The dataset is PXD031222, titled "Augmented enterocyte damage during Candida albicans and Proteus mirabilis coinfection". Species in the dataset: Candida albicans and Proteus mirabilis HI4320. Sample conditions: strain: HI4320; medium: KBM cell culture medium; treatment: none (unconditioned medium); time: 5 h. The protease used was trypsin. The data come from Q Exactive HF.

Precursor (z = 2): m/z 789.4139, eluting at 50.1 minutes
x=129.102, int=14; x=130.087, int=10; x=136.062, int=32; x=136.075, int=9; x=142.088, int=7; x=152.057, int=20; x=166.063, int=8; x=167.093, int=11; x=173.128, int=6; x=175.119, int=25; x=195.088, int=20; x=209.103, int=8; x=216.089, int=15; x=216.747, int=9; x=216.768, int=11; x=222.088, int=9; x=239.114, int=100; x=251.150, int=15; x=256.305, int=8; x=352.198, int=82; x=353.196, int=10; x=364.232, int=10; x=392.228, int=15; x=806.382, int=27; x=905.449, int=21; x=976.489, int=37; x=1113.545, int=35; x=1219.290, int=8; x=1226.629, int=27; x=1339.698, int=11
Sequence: THLLHAVGNSIMER 99%
Formula: C67H112N22O20S | Monoisotopic mass: 1576.8144 Da | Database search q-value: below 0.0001 | Measured neutral mass: 1576.813 Da | Order not shown by the fragments: T1-H2, G8-E13
Ions assigned: 239.114 is b2, 352.198 is b3, 976.489 is y9, 1113.545 is y10, 1226.629 is y11, 806.382 is y7, 175.119 is y1, 905.449 is y8, 251.150 is internal-HL, 364.232 is internal-HLL, 209.103 is internal-HA